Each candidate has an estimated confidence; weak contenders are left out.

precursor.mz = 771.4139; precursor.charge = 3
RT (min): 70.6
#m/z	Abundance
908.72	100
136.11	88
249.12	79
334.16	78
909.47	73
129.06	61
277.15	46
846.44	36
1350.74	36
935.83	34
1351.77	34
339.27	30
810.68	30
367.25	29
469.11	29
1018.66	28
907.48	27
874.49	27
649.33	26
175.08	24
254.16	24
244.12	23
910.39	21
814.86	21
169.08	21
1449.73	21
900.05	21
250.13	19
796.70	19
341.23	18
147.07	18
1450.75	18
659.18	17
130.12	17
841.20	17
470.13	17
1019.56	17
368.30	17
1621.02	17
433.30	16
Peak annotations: 129.06 -> y1-H2O; 136.11 -> Y immonium; 147.07 -> y1; 249.12 -> a2; 277.15 -> b2; 334.16 -> b3; 433.30 -> y4; 649.33 -> y6; 810.68 -> y16++; 908.72 -> y18++; 909.47 -> y8; 910.39 -> y8 isotope; 1018.66 -> y20++; 1350.74 -> y13; 1351.77 -> y13 isotope; 1449.73 -> y14; 1450.75 -> y14 isotope
Ranking: {"IYGYPVGIVGNNGVLFSESAKK": 0.99}
PTMs: none
Backbone bonds with an ion: 10 of 21
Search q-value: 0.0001
Protein match: Methylcrotonoyl-CoA carboxylase beta chain, mitochondrial (mccc2.S, A2VD97)
Taxon: Xenopus laevis
Precursor neutral mass: 2311.220 Da

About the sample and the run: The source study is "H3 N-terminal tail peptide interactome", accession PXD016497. Taxonomy: Xenopus laevis. The study asks why the histone variant H3.3, and in particular its serine 31, is required for Xenopus gastrulation. Biotinylated H3.3 N-terminal tail peptides (wild type, S31A, phospho-mimic S31D) were used as baits in pull-downs from interphase or mitotic Xenopus egg extracts to identify proteins attracted or repelled by the S31 change. The sample: material: egg extract; extract: biotinylated H3.3 N-terminal tail peptide pull-down, streptavidin beads. Peptides were produced with trypsin as the protease. MS2 spectra: HCD, acquired on Orbitrap Fusion. MS2 resolution: low (0.5 m/z tolerance).